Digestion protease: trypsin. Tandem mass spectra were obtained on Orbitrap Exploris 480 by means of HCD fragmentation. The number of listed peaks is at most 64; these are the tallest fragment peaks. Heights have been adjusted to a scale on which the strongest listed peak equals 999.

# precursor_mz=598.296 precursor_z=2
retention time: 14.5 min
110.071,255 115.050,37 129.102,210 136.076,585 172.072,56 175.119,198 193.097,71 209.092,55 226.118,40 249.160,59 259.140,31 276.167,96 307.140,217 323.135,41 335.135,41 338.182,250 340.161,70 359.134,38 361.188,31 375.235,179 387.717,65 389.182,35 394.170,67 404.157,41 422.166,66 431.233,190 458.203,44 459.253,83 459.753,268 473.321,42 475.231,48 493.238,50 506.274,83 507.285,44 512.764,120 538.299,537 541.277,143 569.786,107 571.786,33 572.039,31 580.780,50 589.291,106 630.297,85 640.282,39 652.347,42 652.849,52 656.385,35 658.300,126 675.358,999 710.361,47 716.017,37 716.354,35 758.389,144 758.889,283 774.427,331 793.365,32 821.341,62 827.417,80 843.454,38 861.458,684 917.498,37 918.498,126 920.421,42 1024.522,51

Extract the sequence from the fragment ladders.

Precursor: m/z 598.296; charge: 2+; neutral mass: 1194.577 Da.

The y series goes from the C-terminus, and its starting value is water plus a proton (19.018):
y1 175.119: +156.101 = R
y2 276.167: +101.048 = T
y3 375.235: +99.068 = V
y4 538.299: +163.064 = Y
y5 675.358: +137.059 = H
y6 774.427: +99.069 = V
y7 861.458: +87.031 = S
y8 1024.522: +163.064 = Y
Subtract the last y ion from the whole peptide (MH+): 171.06 = a gap consistent with G + N

b series, read from the N-terminus, starting from a proton (1.007):
b 115.050: +114.043 = a gap consistent with N, or G + G
b 172.072: +57.022 = G
b 335.135: +163.063 = Y
b 422.166: +87.031 = S
b 658.300: +236.134 = a gap consistent with H + V
b 920.421: +262.121 = a gap consistent with V + Y
From: last b ion; to: whole peptide (MH+ - H2O); difference: 257.15 = a gap consistent with E + K, or R + T

Combined: {114.043}GYSVHYVTR. These steps give only the mass of each gap.

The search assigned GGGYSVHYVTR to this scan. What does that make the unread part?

- GG: calculated 114.043, observed 114.043
Whole peptide: calculated 1194.578 Da, measured 1194.577.

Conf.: 99%
Explained peaks:
immonium H: 110.071
b2: 115.050
immonium Y: 136.076
b3: 172.072
y1: 175.119
y2-NH3: 259.140
y2: 276.167
a4: 307.140
b4: 335.135
y5^2: 338.182
y3: 375.235
y6^2: 387.717
a5: 394.170
b5-H2O: 404.157
b5: 422.166
y7^2: 431.233
y8^2: 512.764
y4: 538.299
y9^2: 541.277
y10^2: 569.786
precursor-H2O^2: 589.291
a7: 630.297
b7-H2O: 640.282
b7: 658.300
y5: 675.358
y6: 774.427
y7-H2O: 843.454
y7: 861.458
b9: 920.421
y8: 1024.522